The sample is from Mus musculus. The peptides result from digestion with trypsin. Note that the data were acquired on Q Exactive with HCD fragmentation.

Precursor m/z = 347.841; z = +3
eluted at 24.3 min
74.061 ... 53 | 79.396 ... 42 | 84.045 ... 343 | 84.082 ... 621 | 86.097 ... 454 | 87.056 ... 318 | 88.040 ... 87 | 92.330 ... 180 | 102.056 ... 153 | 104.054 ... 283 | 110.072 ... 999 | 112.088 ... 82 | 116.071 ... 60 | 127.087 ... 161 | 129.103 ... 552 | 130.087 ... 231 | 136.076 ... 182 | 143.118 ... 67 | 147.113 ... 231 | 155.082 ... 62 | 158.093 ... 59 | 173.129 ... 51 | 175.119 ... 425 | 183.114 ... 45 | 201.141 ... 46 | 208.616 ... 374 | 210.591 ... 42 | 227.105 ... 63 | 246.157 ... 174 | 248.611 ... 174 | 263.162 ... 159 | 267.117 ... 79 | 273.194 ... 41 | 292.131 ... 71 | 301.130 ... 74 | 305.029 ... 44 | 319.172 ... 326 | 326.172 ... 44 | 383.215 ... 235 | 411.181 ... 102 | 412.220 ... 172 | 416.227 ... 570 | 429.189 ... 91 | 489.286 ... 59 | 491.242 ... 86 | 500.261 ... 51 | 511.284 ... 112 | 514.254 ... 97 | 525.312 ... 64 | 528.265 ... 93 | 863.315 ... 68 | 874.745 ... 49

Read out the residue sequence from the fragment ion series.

The precursor sits at m/z 347.841 with charge 3+, so the neutral mass is 1040.501 Da.

The y series is read from the C-terminus and starts from water plus a proton (19.018):
y1 175.119: +156.101 = R
y2 246.157: +71.038 = A
y3 383.215: +137.058 = H
y4 514.254: +131.039 = M
Delta (MH+ - last y): 527.25 = an unresolved gap

Take a proton (1.007) as the start and read the b series from the N-terminus:
b2 301.130: +300.123 = a mass that would fit H + Y, or N + W
b3 429.189: +128.059 = Q

Given the precursor mass, the b ion at 429.189 and the y ion at 514.254 break bonds that are 99.07 apart: V

These singly charged ions give only part of the sequence: <gap 300.123>QVMHAR.

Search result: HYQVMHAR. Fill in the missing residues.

300.123: HY, 300.122 by calculation
Whole peptide: calculated 1040.497 Da, measured 1040.501.

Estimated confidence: 0.99
Matched peaks:
* 110.07 = imm H
* 175.12 = y1
* 84.05 = imm Q-NH3
* 104.05 = imm M
* 383.22 = y3
* 136.08 = imm Y
* 246.16 = y2
* 411.18 = b3-H2O
* 514.25 = y4
* 429.19 = b3
* 112.09 = imm R-NH3
* 301.13 = b2
* 158.09 = y1-NH3